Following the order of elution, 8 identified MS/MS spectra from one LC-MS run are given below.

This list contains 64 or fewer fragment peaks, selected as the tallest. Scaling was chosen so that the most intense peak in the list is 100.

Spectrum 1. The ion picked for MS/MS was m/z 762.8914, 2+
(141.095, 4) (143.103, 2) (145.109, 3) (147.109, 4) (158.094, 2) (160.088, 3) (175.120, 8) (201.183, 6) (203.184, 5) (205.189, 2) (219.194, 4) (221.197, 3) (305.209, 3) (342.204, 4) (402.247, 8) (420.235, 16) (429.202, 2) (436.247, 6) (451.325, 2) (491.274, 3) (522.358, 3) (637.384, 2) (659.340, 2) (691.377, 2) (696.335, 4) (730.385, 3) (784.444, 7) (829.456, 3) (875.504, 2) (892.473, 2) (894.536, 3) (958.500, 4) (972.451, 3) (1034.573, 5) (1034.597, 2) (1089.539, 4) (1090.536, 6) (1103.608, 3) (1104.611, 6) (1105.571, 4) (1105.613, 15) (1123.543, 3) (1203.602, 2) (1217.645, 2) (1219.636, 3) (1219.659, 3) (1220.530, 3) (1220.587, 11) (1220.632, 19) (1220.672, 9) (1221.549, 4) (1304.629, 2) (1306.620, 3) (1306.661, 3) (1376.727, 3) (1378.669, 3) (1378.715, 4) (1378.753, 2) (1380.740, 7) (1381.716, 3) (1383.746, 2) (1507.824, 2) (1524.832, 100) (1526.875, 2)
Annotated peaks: 175.120 -> y1 +R; 402.247 -> y3 +VQ; 659.340 -> y6 +AAD; 730.385 -> y7 +A; 829.456 -> y8 +V; 958.500 -> y9 +E; 1089.539 -> y10 +M; 696.335 -> b3 +(itraq8)-MME; 1123.543 -> b8; 158.094 -> y1-NH3
Top candidate: (itraq8)-MMEVAAADVQR (90%)
Precursor error: -4.0 ppm; Bonds covered: 7 of 10

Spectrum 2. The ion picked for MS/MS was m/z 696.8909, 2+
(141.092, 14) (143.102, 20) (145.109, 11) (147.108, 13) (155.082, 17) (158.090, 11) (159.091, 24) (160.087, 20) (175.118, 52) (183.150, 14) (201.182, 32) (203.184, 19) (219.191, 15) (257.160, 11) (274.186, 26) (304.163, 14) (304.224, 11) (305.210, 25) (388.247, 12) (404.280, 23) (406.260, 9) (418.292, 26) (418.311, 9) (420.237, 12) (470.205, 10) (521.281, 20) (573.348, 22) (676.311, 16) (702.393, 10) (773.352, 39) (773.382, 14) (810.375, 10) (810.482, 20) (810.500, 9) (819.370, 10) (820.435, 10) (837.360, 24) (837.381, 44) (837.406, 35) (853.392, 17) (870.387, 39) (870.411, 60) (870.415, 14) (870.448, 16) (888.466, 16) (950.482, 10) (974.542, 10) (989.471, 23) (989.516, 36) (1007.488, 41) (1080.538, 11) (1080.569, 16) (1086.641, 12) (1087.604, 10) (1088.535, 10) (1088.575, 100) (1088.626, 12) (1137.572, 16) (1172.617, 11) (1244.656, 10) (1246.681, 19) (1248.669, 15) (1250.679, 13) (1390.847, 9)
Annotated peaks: 175.118 -> y1 +R; 274.186 -> y2 +V; 573.348 -> y4 +WL; 702.393 -> y5 +E; 888.466 -> y7 +GE; 989.516 -> y8 +T; 404.280 -> b1 +(itraq8)-V; 820.435 -> b5; 158.090 -> y1-NH3; 257.160 -> y2-NH3; 870.448 -> y7-H2O; 159.091 -> immonium W; 305.210 -> intact tag
Top candidate: (itraq8)-VTGEEWLVR (99%)
Precursor error: -3.1 ppm; Bonds covered: 6 of 8

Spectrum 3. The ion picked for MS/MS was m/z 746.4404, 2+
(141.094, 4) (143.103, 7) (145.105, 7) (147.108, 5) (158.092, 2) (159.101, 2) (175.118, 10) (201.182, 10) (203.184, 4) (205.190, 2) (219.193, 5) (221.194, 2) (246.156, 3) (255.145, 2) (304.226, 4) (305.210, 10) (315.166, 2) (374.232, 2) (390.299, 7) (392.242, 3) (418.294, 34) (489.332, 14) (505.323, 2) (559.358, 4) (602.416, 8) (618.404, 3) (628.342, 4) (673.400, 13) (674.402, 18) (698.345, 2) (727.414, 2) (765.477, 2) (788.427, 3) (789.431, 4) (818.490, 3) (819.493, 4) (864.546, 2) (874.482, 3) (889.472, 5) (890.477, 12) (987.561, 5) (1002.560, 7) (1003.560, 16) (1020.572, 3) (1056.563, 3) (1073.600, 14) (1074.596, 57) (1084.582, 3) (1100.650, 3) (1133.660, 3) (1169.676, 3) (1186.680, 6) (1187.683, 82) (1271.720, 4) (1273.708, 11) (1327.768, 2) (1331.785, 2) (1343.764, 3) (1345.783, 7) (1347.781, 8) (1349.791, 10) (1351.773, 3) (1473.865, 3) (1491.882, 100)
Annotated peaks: 175.118 -> y1 +R; 628.342 -> y6; 727.414 -> y7 +V; 874.482 -> y8 +F; 987.561 -> y9 +L; 1100.650 -> y10 +I; 392.242 -> b1 +(itraq8)-S; 505.323 -> b2 +I; 618.404 -> b3 +L; 765.477 -> b4 +F; 864.546 -> b5 +V; 158.092 -> y1-NH3; 255.145 -> y2-NH3; 1491.882 -> precursor; 305.210 -> intact tag
Top candidate: (itraq8)-SILFVPTSAPR (90%)
Precursor error: -6.8 ppm; Bonds covered: 6 of 10
Another precursor seems to contribute: (itraq8)-IALTDNSLIAR/2 at m/z 745.95, with 246.156 -> y2; 489.332 -> b2; 559.358 -> y5; 602.416 -> b3; 673.400 -> y6; 788.427 -> y7; 818.490 -> b5; 889.472 -> y8; 1002.560 -> y9

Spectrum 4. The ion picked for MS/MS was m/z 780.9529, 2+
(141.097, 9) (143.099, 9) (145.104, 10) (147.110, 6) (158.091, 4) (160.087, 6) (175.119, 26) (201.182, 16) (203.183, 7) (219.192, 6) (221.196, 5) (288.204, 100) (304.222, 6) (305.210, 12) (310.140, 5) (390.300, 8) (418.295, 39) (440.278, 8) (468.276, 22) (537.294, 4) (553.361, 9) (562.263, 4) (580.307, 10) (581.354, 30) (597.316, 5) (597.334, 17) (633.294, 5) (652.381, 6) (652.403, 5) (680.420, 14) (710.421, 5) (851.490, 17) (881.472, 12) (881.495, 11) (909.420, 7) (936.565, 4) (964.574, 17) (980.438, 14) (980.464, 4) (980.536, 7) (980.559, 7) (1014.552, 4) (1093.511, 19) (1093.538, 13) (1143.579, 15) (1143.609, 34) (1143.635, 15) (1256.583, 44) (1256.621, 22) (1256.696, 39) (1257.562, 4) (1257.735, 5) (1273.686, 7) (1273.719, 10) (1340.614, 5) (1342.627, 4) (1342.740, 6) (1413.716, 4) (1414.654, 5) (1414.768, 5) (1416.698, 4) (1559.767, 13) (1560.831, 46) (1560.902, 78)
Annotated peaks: 175.119 -> y1 +R; 288.204 -> y2 +I; 597.334 -> y5 +PPD; 710.421 -> y6 +L; 881.495 -> y8 +GN; 980.559 -> y9 +V; 1143.609 -> y10 +Y; 418.295 -> b1 +(itraq8)-I; 581.354 -> b2 +Y; 680.420 -> b3 +V; 851.490 -> b5 +GN; 964.574 -> b6 +L; 1273.719 -> b9 +PPD; 158.091 -> y1-NH3; 580.307 -> y5-NH3; 1256.696 -> b9-NH3; 390.300 -> a1; 553.361 -> a2; 1560.902 -> precursor; 310.140 -> PPD internal; 305.210 -> intact tag
Top candidate: (itraq8)-IYVGNLPPDIR (99%)
Precursor error: -4.2 ppm; Bonds covered: 7 of 10

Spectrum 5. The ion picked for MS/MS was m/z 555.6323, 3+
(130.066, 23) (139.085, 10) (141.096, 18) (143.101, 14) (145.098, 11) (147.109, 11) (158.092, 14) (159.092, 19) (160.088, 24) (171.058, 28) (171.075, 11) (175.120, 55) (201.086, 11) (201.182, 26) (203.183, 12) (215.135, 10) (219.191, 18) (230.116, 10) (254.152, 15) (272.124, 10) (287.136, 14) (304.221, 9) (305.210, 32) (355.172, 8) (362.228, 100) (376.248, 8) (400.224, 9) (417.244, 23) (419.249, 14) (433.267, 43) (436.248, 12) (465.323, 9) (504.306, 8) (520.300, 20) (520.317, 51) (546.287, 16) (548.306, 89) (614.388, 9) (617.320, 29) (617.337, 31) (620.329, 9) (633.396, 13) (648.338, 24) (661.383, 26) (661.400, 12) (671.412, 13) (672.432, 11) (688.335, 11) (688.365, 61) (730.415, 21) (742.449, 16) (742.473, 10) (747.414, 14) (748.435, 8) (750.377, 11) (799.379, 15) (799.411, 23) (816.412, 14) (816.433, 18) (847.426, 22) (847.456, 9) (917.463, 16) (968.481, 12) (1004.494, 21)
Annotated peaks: 175.120 -> y1 +R; 417.244 -> y3 +LE; 546.287 -> y4 +E; 617.320 -> y5 +A; 688.365 -> y6 +A; 816.412 -> y7 +Q; 917.463 -> y8 +T; 1004.494 -> y9 +S; 362.228 -> b1 +(itraq8)-G; 548.306 -> b2 +W; 661.400 -> b3 +L; 748.435 -> b4 +S; 158.092 -> y1-NH3; 287.136 -> y2-NH3; 400.224 -> y3-NH3; 799.379 -> y7-NH3; 730.415 -> b4-H2O; 520.317 -> a2; 633.396 -> a3; 201.086 -> AE internal; 272.124 -> AAE internal; 159.092 -> immonium W; 305.210 -> intact tag
Top candidate: (itraq8)-GWLSTQAAELER (99%)
Precursor error: -5.1 ppm; Bonds covered: 10 of 11

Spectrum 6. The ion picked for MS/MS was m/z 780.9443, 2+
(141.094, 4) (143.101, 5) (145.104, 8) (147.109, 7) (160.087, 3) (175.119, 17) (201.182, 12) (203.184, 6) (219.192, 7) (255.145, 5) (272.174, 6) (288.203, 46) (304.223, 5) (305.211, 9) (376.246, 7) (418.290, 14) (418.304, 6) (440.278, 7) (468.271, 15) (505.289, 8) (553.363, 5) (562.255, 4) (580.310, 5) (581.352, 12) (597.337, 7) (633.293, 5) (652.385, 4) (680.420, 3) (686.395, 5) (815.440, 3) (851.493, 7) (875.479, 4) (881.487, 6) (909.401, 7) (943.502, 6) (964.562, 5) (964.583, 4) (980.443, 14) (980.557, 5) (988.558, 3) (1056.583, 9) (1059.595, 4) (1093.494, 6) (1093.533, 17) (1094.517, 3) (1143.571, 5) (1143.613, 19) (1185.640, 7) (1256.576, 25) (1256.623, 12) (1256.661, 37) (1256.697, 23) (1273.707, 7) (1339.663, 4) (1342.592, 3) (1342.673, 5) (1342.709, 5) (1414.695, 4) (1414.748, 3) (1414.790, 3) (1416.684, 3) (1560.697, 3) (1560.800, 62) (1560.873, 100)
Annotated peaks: 175.119 -> y1 +R; 272.174 -> y2 +P; 686.395 -> y6; 815.440 -> y7 +E; 943.502 -> y8 +Q; 1056.583 -> y9 +I; 1185.640 -> y10 +E; 376.246 -> b1 +(itraq8)-A; 505.289 -> b2 +E; 875.479 -> b5 +IQE; 988.558 -> b6 +L; 1059.595 -> b7 +A; 255.145 -> y2-NH3; 1560.873 -> precursor; 305.211 -> intact tag
Top candidate: (itraq8)-AEIQELAMVPR (90%)
Precursor error: +5.9 ppm; Bonds covered: 9 of 10
Another precursor seems to contribute: (itraq8)-IYVGNLPPDIR/2 at m/z 780.94, with 288.203 -> y2; 597.337 -> y5; 851.493 -> b5; 881.487 -> y8; 1143.613 -> y10; 1273.707 -> b9

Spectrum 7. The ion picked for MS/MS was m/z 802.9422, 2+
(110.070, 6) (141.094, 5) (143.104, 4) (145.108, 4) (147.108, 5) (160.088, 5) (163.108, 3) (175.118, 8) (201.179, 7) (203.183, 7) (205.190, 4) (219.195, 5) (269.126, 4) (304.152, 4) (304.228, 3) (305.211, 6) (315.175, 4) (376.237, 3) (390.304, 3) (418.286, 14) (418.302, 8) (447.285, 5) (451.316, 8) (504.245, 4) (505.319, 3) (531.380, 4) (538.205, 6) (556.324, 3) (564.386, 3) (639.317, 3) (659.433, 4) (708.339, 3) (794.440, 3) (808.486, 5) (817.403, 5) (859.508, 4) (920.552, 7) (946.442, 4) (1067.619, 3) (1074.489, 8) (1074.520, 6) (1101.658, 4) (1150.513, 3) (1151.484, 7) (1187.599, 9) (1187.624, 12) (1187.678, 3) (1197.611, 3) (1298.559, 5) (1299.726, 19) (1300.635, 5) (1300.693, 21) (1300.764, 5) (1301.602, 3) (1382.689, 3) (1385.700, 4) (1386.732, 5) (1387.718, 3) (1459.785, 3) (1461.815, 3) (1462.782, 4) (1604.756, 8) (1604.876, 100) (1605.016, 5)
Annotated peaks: 175.118 -> y1 +R; 504.245 -> y4 +AEE; 817.403 -> y7 +ALE; 946.442 -> y8 +E; 1074.520 -> y9 +Q; 1187.599 -> y10 +L; 418.302 -> b1 +(itraq8)-L; 531.380 -> b2 +L; 659.433 -> b3 +Q; 859.508 -> b5 +EA; 1101.658 -> b7 +LE; 390.304 -> a1; 794.440 -> precursor-NH3²⁺; 1604.876 -> precursor; 305.211 -> intact tag
Top candidate: (itraq8)-LLQEALEAEER (99%)
Precursor error: -1.6 ppm; Bonds covered: 7 of 10

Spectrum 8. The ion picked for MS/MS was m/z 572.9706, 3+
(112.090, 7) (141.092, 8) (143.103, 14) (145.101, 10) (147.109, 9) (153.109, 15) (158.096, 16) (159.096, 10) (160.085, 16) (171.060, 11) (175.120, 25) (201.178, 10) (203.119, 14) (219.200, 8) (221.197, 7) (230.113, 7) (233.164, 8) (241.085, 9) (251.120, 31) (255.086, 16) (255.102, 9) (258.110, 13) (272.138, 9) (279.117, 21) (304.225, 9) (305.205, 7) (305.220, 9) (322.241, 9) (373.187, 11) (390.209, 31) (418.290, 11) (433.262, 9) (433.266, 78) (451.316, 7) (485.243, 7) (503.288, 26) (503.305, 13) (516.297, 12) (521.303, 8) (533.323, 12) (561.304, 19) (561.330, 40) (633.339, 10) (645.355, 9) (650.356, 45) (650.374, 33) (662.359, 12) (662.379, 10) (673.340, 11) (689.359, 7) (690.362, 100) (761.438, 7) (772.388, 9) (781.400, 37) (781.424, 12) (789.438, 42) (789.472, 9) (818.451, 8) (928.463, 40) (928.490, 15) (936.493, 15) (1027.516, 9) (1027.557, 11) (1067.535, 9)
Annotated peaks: 175.120 -> y1 +R; 390.209 -> y3 +TN; 503.288 -> y4 +L; 650.356 -> y5 +F; 781.400 -> y6 +M; 928.463 -> y7 +F; 1027.557 -> y8 +V; 433.266 -> b1 +(itraq8)-Q; 561.330 -> b2 +Q; 690.362 -> b3 +E; 789.438 -> b4 +V; 936.493 -> b5 +F; 1067.535 -> b6 +M; 272.138 -> y2-NH3; 373.187 -> y3-NH3; 633.339 -> y5-NH3; 673.340 -> b3-NH3; 533.323 -> a2; 662.379 -> a3; 761.438 -> a4
Top candidate: (itraq8)-QQEVFMFLTNR (99%)
Precursor error: -4.2 ppm; Bonds covered: 9 of 10

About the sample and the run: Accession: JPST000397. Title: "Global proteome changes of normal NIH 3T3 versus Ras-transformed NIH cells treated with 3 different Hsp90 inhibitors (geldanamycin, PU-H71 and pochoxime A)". Sample origin: Mus musculus. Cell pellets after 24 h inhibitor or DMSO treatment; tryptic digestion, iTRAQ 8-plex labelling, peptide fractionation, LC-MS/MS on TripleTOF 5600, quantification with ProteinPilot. Sample conditions: material: cultured fibroblast cells; time: 24 h treatment; medium: DMEM with 10% fetal bovine serum; mixed in run: normal NIH-3T3 and Ras-transformed NIH-3T3 cells treated with vehicle (DMSO), geldanamycin, PU-H71 or pochoxime A. Peptides were produced with trypsin as the protease. Data acquired on TripleTOF 5600.